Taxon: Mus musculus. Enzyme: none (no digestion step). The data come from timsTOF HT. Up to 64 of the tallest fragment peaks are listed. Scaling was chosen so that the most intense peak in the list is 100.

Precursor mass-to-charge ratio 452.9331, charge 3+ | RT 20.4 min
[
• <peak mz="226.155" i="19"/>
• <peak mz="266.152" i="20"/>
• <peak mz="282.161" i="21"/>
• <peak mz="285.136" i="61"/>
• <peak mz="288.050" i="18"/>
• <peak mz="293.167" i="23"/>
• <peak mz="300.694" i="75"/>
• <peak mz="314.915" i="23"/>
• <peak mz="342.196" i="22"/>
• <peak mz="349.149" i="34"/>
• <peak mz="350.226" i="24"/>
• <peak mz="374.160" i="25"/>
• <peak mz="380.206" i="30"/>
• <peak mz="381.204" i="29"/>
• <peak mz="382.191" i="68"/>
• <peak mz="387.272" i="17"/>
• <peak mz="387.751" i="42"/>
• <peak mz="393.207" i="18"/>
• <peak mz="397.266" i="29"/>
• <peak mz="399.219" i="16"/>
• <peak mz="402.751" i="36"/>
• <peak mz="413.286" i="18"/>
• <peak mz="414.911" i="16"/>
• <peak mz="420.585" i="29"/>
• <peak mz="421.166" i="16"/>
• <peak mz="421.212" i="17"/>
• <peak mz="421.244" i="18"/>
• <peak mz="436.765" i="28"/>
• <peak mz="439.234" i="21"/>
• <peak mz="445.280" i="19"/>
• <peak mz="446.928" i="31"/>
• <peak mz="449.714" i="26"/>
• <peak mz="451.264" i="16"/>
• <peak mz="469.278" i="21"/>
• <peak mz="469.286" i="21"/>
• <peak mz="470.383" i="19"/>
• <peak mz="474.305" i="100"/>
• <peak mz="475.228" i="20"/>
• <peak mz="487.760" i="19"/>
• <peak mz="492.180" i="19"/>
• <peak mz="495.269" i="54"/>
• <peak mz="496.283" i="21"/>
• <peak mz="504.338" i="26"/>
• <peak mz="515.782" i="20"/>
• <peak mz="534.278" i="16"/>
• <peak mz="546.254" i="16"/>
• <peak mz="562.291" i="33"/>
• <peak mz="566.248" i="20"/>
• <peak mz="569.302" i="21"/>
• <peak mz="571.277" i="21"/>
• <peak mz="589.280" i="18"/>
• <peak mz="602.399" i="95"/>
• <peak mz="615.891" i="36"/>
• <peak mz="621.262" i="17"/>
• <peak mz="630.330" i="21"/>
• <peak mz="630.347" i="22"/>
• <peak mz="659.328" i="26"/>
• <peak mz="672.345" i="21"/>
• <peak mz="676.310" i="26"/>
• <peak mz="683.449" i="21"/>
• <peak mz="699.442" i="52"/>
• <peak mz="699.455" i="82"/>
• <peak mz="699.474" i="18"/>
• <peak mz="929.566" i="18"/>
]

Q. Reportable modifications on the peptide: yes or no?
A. Negative.

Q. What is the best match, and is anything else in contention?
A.
1. PHFLYPKSRLV [0.99]

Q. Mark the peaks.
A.
ion	m/z
y4	474.305
y5	602.399
y6	699.455
b3	382.191
b4	495.269
parent-H2O^3+	446.928
y6^2+	350.226
PKSR internal	469.286
y3	387.272

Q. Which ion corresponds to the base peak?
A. For m/z 474.305, the assignment is y4: the last 4 residues (SRLV), charge 1+.

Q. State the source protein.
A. Clusterin (Clu, Q06890), residues 215 to 225.

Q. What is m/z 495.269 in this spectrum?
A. The ion at m/z 495.269 is b4, corresponding to the first 4 residues (PHFL), charge 1+.